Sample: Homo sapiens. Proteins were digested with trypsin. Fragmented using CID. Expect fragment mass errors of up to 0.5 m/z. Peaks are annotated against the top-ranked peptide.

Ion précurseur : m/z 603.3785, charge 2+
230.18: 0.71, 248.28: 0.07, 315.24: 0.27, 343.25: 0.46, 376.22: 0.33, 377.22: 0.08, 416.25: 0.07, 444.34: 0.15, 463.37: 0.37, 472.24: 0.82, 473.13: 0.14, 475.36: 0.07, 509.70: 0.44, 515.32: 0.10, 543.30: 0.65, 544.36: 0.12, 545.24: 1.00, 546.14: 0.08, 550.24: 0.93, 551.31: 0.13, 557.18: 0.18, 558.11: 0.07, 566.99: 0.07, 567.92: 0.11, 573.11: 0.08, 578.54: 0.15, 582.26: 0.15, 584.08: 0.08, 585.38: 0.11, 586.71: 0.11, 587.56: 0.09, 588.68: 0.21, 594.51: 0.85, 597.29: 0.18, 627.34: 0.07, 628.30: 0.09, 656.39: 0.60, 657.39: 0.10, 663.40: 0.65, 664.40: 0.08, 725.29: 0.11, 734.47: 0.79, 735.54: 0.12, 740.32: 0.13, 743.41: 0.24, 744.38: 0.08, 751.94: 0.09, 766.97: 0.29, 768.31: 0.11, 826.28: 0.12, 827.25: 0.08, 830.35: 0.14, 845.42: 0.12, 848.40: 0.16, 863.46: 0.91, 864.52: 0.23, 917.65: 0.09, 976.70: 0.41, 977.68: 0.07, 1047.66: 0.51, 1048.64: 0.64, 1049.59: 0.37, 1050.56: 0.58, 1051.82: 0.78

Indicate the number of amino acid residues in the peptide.
7 amino acid residues.

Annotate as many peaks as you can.
y1 376.22
y2 463.37
y3 550.24
y4 663.40
y5 734.47
y6 863.46
b1 343.25
b2 472.24
b3 543.30
b4 656.39
b5 743.41
b6 830.35
y6-H2O 845.42
a1 315.24
a2 444.34
a3 515.32
prec-H2O²⁺ 594.51
y1 iso1 377.22
b2 iso1 473.13
b3 iso1 544.36
y3 iso1 551.31
b4 iso1 657.39
y4 iso1 664.40
y5 iso1 735.54
b5 iso1 744.38
y6 iso1 864.52

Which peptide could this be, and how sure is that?
1. (tmt)-IEALSSK(tmt) [0.99]